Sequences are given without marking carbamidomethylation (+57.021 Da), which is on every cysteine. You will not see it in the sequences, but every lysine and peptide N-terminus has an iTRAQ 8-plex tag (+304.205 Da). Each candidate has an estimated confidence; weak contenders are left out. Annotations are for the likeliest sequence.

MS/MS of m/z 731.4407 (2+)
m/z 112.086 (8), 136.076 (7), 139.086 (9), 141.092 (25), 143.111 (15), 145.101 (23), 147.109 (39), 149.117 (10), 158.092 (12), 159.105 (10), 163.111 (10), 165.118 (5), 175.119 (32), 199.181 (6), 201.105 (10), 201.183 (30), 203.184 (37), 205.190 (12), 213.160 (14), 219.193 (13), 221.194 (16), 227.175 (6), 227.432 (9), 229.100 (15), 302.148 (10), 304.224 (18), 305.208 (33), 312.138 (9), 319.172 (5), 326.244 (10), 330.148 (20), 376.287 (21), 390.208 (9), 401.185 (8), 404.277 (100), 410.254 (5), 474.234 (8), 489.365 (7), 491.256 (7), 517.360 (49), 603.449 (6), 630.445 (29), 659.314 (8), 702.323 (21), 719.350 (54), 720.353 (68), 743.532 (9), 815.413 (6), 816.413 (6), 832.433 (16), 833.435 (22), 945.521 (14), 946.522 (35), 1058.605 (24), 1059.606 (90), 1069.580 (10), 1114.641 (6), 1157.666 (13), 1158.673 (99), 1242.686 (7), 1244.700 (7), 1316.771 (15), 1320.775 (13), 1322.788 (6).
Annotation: 175.119 = y(1) | 319.172 = y(3) | 390.208 = y(4) | 491.256 = y(5) | 719.350 = y(7) | 832.433 = y(8) | 945.521 = y(9) | 1058.605 = y(10) | 404.277 = b(1) | 517.360 = b(2) | 630.445 = b(3) | 743.532 = b(4) | 158.092 = y(1)-17 | 302.148 = y(3)-17 | 474.234 = y(5)-17 | 702.323 = y(7)-17 | 815.413 = y(8)-17 | 376.287 = a(1) | 489.365 = a(2) | 312.138 = int PMT-18 | 330.148 = int PMT | 401.185 = int PMTA | 112.086 = imm. R-17 | 816.413 = y(8)-17 13C
Proposed sequence: VLLIPMTAGSR [0.99]
PTMs: only the fixed ones
Chemical formula: C58[13C]7H116N17[15N]O17S
Precursor mass error: -1.6 ppm
Explained intensity: 38%
Cleavages seen: 8 of 10
Source protein: Collagen type XII alpha 1 chain (COL12A1, A0A452F8J7)
Position in protein: 363-373
Protein's organism: Capra hircus
Precursor neutral mass: 1460.867 Da

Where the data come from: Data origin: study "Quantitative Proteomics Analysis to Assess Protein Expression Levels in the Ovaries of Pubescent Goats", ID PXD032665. Sample: Capra hircus. Recorded for this sample: strain: Anhui white goat; material: ovary; itraq mix: prepubertal and pubertal ovaries. The peptides result from digestion with trypsin. The mass spectrometer used for acquisition was Q Exactive HF.